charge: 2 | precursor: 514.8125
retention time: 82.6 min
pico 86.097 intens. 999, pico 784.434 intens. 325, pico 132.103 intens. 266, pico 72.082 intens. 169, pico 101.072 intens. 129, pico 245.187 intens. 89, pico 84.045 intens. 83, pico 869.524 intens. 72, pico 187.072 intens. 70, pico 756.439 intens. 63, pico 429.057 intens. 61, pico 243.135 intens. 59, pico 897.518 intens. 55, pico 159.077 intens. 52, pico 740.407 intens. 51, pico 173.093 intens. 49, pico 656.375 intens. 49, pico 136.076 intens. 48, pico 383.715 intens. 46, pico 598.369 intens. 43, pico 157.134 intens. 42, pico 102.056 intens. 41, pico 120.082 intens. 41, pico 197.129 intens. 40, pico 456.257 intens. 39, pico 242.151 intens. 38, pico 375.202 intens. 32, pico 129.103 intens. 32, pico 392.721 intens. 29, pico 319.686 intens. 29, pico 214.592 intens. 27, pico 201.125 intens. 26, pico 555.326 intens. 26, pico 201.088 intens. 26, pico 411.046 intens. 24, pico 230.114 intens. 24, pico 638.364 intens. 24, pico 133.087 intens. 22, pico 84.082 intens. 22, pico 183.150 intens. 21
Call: GELRVTQIL
ID confidence: very high
Mass error: +7.6 ppm
Intensity explained: 83%
Bond coverage: 6 of 8
Source protein: BolA-like protein 3 (BOLA3, Q53S33)
Residues: 32-40
Protein's organism: Homo sapiens
Order taken from the database: G1-E2, L3-R4
Fragment matches: 72.082 -> V immonium | 84.045 -> E-18 immonium | 86.097 -> L/I immonium | 101.072 -> Q immonium | 102.056 -> E immonium | 132.103 -> y_1 | 159.077 -> a_2 | 187.072 -> b_2 | 201.125 -> internal VT | 230.114 -> internal TQ | 242.151 -> internal QI | 243.135 -> internal EL | 245.187 -> y_2 | 319.686 -> b_6-18^2 | 383.715 -> b_7-18^2 | 392.721 -> b_7^2 | 456.257 -> b_4 | 555.326 -> b_5 | 638.364 -> b_6-18 | 656.375 -> b_6 | 756.439 -> a_7 | 784.434 -> b_7 | 869.524 -> a_8 | 897.518 -> b_8

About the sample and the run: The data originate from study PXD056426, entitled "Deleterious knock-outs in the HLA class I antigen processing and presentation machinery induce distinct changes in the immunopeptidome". The specimen is from Homo sapiens. The study examines how knocking out single genes of the HLA class I antigen processing and presentation machinery (B2M, TAP1, TAP2, TAPBP, IRF2, PDIA3, ERAP1, GANAB, SPPL3, CANX, CALR) in isogenic HAP1 cells changes the presented immunopeptidome compared with wild type cells. Three biological replicates per clone were immunoprecipitated for HLA-I peptides and measured by DDA and DIA, alongside shotgun proteomics. Conditions of this sample: strain: HAP1; material: cultured cells; extract: HLA class I immunopeptides (W6/32 immunoprecipitation). The experiment did not involve protease digestion of the sample. Instrument: Q Exactive HF; fragmentation: HCD.